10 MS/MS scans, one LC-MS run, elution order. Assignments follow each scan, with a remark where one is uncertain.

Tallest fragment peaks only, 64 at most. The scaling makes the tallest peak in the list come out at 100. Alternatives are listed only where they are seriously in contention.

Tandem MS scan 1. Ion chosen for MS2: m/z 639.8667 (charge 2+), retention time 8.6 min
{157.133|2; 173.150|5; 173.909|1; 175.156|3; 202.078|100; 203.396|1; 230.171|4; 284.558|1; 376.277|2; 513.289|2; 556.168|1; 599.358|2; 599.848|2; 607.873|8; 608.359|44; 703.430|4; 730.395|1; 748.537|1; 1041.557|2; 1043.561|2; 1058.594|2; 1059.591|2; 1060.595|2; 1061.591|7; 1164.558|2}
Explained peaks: no ion series assigned
ID: no peptide assigned

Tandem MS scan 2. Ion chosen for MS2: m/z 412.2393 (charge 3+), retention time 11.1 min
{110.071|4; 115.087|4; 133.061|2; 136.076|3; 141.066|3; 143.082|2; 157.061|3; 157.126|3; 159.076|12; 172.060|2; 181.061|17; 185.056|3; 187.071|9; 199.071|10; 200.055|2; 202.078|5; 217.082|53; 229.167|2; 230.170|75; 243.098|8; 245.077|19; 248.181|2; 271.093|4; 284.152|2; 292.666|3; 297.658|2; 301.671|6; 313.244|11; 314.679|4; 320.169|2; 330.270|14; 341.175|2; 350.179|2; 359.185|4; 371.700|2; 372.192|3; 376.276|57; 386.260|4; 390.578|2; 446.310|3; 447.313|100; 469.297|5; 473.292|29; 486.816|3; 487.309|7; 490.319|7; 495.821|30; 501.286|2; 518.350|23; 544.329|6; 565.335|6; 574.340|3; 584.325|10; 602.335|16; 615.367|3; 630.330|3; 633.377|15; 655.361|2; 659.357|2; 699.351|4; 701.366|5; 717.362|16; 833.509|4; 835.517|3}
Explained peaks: 376.276 y1+ +K[TMT6plex], 447.313 y2+ +A, 518.350 y3+ +A, 633.377 y4+ +D, 602.335 b4+, 717.362 b5+ +D, 615.367 y4-H2O+, 584.325 b4-H2O+, 699.351 b5-H2O+, 574.340 a4+, 230.170 intact tag
ID: [TMT6plex]-TEAADAAK[TMT6plex] - 70%

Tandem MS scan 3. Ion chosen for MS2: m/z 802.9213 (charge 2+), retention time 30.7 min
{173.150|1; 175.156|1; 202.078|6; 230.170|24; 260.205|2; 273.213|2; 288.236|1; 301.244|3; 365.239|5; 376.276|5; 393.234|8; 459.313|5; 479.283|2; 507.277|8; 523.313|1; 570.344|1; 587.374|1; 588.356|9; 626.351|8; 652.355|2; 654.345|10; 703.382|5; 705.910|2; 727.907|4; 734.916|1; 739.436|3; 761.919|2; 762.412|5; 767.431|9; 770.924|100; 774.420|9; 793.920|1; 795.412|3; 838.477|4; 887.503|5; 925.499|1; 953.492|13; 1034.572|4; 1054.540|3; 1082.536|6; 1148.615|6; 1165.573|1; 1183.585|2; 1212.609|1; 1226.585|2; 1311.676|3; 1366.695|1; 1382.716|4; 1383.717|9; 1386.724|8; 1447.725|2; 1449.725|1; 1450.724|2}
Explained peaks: 376.276 y1+ +K[TMT6plex], 523.313 y2+ +M[Oxidation], 652.355 y3+ +E, 1212.609 y8+, 393.234 b1+ +[TMT6plex]-Y, 507.277 b2+ +N, 654.345 b3+ +F, 767.431 b4+ +I, 953.492 b6+ +AD, 1082.536 b7+ +E, 459.313 y2-CH4SO+, 588.356 y3-CH4SO+, 703.382 y4-CH4SO+, 774.420 y5-CH4SO+, 887.503 y6-CH4SO+, 1034.572 y7-CH4SO+, 1148.615 y8-CH4SO+, 1165.573 b8-CH4SO+, 365.239 a1+, 479.283 a2+, 626.351 a3+, 739.436 a4+, 925.499 a6+, 1054.540 a7+, 770.924 p-CH4SO++, 793.920 p-H2O++, 230.170 intact tag
ID: [TMT6plex]-YNFIADEM[Oxidation]K[TMT6plex] - 95%
Mass error: -2.6 ppm
Stretches of unproven order: A5-D6

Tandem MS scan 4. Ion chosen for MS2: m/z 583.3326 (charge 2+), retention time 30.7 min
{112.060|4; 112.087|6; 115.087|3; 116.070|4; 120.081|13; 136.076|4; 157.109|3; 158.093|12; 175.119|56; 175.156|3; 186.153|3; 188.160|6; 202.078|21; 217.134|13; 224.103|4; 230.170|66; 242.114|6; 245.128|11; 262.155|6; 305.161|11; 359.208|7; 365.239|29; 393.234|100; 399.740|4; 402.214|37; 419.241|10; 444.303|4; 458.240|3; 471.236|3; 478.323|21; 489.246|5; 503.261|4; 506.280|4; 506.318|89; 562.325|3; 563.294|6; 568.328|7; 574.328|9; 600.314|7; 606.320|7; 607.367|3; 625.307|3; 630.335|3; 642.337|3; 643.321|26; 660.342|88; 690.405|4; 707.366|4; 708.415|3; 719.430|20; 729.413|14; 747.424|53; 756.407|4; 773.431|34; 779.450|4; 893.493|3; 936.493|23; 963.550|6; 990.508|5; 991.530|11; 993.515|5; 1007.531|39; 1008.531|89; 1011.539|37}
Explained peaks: 175.119 y1+ +R, 419.241 y3+ +PF, 563.294 y5+ +GS, 660.342 y6+ +P, 773.431 y7+ +I, 393.234 b1+ +[TMT6plex]-Y, 506.318 b2+ +I, 747.424 b5+ +PGS, 157.109 y1-H2O+, 158.093 y1-NH3+, 305.161 y2-NH3+, 402.214 y3-NH3+, 489.246 y4-NH3+, 245.128 y4-NH3++, 642.337 y6-H2O+, 643.321 y6-NH3+, 756.407 y7-NH3+, 729.413 b5-H2O+, 365.239 a1+, 478.323 a2+, 719.430 a5+, 574.328 p-H2O++, 224.103 int PGS-H2O, 242.114 int PGS, 112.087 imm R-NH3, 120.081 imm F, 136.076 imm Y, 230.170 intact tag
ID: [TMT6plex]-YIPGSPFR - 95%
Mass error: +1.0 ppm
Stretches of unproven order: G4-S5, P6-F7

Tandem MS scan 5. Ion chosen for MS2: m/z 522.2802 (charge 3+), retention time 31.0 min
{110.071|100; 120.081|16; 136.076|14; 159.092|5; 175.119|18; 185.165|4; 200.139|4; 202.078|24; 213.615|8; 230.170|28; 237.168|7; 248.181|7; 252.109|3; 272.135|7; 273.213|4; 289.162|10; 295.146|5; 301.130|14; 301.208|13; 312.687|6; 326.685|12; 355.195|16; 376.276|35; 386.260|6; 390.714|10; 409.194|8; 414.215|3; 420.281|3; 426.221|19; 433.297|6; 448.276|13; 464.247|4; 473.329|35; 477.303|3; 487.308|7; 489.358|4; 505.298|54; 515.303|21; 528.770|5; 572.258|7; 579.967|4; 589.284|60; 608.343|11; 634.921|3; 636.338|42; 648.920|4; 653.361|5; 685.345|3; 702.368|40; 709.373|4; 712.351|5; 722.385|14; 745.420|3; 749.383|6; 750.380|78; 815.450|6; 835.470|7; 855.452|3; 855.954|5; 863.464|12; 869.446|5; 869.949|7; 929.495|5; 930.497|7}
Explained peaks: 175.119 y1+ +R, 289.162 y2+ +N, 426.221 y3+ +H, 213.615 y3++, 589.284 y4+ +Y, 295.146 y4++, 702.368 y5+ +I, 815.450 y6+ +I, 929.495 y7+ +N, 301.208 b1+ +[TMT6plex]-A, 448.276 b2+ +F, 505.298 b3+ +G, 636.338 b4+ +M, 750.380 b5+ +N, 863.464 b6+ +I, 272.135 y2-NH3+, 409.194 y3-NH3+, 572.258 y4-NH3+, 685.345 y5-NH3+, 273.213 a1+, 420.281 a2+, 477.303 a3+, 608.343 a4+, 722.385 a5+, 835.470 a6+, 252.109 int HN, 301.130 int YH, 414.215 int IYH, 110.071 imm H, 120.081 imm F, 136.076 imm Y, 230.170 intact tag
ID: [TMT6plex]-AFGMNIIYHNR - 99%
Mass error: +0.3 ppm
Stretches of unproven order: none

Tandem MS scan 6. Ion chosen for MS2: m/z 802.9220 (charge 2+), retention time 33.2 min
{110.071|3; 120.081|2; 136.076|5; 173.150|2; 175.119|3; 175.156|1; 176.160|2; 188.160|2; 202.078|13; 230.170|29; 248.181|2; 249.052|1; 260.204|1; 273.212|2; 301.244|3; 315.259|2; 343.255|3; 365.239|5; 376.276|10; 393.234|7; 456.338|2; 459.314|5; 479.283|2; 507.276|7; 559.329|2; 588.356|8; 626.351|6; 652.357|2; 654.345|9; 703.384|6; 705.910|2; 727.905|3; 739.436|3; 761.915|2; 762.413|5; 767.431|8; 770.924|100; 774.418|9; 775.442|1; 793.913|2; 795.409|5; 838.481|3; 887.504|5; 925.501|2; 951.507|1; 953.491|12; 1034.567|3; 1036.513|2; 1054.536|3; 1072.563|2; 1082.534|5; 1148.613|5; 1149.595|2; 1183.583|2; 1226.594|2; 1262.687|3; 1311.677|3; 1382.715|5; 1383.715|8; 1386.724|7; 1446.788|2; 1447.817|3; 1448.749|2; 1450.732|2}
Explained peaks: 376.276 y1+ +K[TMT6plex], 652.357 y3+ +EM[Oxidation], 951.507 y6+ +IAD, 393.234 b1+ +[TMT6plex]-Y, 507.276 b2+ +N, 654.345 b3+ +F, 767.431 b4+ +I, 953.491 b6+ +AD, 1082.534 b7+ +E, 459.314 y2-CH4SO+, 588.356 y3-CH4SO+, 703.384 y4-CH4SO+, 774.418 y5-CH4SO+, 887.504 y6-CH4SO+, 1034.567 y7-CH4SO+, 1148.613 y8-CH4SO+, 365.239 a1+, 479.283 a2+, 626.351 a3+, 739.436 a4+, 925.501 a6+, 1054.536 a7+, 770.924 p-CH4SO++, 793.913 p-H2O++, 120.081 imm F, 136.076 imm Y, 230.170 intact tag
ID: [TMT6plex]-YNFIADEM[Oxidation]K[TMT6plex] - 90%
Mass error: -1.7 ppm
Stretches of unproven order: A5-D6

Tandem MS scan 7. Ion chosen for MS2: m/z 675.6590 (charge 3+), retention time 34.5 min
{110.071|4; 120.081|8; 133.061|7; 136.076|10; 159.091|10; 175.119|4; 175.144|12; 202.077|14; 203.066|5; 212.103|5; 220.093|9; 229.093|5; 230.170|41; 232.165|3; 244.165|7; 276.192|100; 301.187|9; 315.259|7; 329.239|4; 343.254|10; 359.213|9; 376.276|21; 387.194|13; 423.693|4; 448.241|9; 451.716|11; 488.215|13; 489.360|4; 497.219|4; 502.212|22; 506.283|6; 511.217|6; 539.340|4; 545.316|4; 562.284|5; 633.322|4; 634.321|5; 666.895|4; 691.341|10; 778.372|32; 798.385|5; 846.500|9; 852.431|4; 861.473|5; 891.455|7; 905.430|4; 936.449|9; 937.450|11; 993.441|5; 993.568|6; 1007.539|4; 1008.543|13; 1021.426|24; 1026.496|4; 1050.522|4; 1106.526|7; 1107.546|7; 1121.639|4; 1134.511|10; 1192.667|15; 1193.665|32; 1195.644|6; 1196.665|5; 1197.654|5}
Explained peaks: no ion series assigned
ID: unknown

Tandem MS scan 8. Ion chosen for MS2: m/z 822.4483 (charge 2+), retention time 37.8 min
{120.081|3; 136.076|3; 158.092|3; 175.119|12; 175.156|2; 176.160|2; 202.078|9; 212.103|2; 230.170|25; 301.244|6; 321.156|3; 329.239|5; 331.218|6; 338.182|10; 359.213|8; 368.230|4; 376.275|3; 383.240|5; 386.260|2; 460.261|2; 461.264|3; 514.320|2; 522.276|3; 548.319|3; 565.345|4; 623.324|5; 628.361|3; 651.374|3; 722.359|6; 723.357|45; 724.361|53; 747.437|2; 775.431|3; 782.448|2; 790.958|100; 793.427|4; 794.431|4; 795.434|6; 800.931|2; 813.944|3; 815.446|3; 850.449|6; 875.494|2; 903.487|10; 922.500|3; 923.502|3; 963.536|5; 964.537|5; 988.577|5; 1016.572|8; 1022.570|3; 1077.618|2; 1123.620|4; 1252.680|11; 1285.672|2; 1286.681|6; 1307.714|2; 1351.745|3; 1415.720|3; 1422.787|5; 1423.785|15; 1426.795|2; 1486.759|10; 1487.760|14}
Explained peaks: 175.119 y1+ +R, 338.182 y2+ +Y, 922.500 y8+, 1285.672 y11+ +YTV, 359.213 b1+ +[TMT6plex]-E, 522.276 b2+ +Y, 623.324 b3+ +T, 793.427 b5+ +VA, 850.449 b6+ +G, 963.536 b7+ +L, 158.092 y1-NH3+, 321.156 y2-NH3+, 331.218 a1+, 136.076 imm Y, 230.170 intact tag, 923.502 y8+ iso1, 964.537 b7+ iso1
ID: [TMT6plex]-EYTVAGLITEYR - 95%
Mass error: +3.1 ppm
Stretches of unproven order: I8-E10

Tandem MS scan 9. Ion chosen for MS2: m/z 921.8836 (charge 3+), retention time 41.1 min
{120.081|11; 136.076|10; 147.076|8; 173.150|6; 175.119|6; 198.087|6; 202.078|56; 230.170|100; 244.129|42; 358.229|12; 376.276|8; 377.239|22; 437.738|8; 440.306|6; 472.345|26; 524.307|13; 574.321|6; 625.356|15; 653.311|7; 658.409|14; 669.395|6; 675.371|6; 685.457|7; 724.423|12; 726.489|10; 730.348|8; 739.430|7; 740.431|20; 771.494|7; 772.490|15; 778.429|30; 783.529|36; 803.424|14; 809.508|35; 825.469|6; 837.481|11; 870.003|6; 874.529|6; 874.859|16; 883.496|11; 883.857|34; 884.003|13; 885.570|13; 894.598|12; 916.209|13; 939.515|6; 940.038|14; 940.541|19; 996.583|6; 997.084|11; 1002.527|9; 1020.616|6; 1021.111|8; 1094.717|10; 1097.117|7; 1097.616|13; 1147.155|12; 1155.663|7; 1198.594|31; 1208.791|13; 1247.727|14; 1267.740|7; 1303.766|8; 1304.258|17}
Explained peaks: no ion series assigned
ID: no confident match

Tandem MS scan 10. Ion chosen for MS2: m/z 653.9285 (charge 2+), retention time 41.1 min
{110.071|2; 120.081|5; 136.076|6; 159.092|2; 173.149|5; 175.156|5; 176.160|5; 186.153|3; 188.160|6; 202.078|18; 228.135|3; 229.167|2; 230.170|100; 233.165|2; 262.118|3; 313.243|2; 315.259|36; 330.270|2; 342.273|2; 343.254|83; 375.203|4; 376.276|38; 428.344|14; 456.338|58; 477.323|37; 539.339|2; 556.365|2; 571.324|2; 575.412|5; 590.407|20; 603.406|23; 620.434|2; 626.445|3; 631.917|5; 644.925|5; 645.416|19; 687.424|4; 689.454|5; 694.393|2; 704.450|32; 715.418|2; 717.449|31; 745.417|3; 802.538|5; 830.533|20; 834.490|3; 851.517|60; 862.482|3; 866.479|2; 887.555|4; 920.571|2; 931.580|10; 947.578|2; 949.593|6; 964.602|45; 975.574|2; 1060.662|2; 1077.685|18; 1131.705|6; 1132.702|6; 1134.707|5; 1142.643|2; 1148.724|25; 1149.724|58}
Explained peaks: 376.276 y1+ +K[TMT6plex], 477.323 y2+ +T, 590.407 y3+ +L, 704.450 y4+ +N, 851.517 y5+ +F, 964.602 y6+ +I, 343.254 b1+ +[TMT6plex]-L, 456.338 b2+ +I, 603.406 b3+ +F, 717.449 b4+ +N, 830.533 b5+ +L, 931.580 b6+ +T, 687.424 y4-NH3+, 834.490 y5-NH3+, 947.578 y6-NH3+, 315.259 a1+, 428.344 a2+, 575.412 a3+, 689.454 a4+, 802.538 a5+, 644.925 p-H2O++, 645.416 p-NH3++, 228.135 int NL, 262.118 int FN, 375.203 int IFN, 120.081 imm F, 230.170 intact tag
ID: [TMT6plex]-LIFNLTK[TMT6plex] - 85%
Mass error: -0.1 ppm
Stretches of unproven order: none

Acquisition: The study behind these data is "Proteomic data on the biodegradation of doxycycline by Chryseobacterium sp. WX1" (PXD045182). The specimen is from Chryseobacterium sp. P567. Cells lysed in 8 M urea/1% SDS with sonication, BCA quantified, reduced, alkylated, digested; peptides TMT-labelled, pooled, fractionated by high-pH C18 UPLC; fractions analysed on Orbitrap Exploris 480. Experimental condition: strain: WX1; material: cells; time: 24 h; medium: doxycycline degradation medium. The enzyme used for digestion was trypsin. Fragment spectra were generated by HCD and measured on Orbitrap Exploris 480.